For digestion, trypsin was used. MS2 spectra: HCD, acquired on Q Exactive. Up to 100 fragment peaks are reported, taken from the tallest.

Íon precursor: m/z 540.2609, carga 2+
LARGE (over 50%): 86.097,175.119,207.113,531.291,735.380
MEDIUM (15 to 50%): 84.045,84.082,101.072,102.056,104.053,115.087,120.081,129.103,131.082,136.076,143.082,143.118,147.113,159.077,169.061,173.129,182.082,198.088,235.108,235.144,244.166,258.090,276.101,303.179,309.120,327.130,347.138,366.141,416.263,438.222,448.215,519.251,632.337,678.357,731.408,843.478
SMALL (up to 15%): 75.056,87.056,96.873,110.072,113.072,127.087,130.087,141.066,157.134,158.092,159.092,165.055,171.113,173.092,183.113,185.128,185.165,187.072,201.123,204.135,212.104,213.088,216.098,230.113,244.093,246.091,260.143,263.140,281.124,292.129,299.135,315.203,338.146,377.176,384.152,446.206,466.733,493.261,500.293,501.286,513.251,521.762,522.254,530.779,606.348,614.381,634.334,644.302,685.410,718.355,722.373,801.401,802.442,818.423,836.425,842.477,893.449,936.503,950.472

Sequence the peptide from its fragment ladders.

The 2+ precursor at m/z 540.2609 corresponds to a neutral mass of 1078.507 Da.

y ladder, starting at 19.018 for water plus a proton, read from the C-terminus:
y1 175.119: +156.101 = R
y2 303.179: +128.060 = Q
y3 416.263: +113.084 = L/I
y4 531.291: +115.028 = D
y5 678.357: +147.066 = F
y6 735.380: +57.023 = G
y7 836.425: +101.045 = T
y8 893.449: +57.024 = G
y9 950.472: +57.023 = G
From the last y ion up to MH+: 129.04 = E

The b-ion series, read from the N-terminus, with a start of 1.007 (one proton):
b 187.072: +186.065 = a gap that could be W, or A + D, or E + G
b 244.093: +57.021 = G

The sequence assigned to this spectrum is EGGTGFDLQR, and its computed mass is 1078.504 Da. Caveat: nothing in these steps tells L from I.

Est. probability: 0.99
Assignments:
| m/z | ion |
|---|---|
| 84.045 | imm E-H2O |
| 86.097 | imm L/I |
| 101.072 | imm Q |
| 102.056 | a1 |
| 120.081 | imm F |
| 158.092 | y1-NH3 |
| 159.077 | a2 |
| 169.061 | b2-H2O |
| 175.119 | y1 |
| 187.072 | b2 |
| 216.098 | a3 |
| 244.093 | b3 |
| 303.179 | y2 |
| 327.130 | b4-H2O |
| 384.152 | b5-H2O |
| 416.263 | y3 |
| 438.222 | y8-H2O^2 |
| 466.733 | y9-H2O^2 |
| 531.291 | y4 |
| 678.357 | y5 |
| 718.355 | y6-NH3 |
| 735.380 | y6 |
| 818.423 | y7-H2O |
| 836.425 | y7 |
| 893.449 | y8 |
| 950.472 | y9 |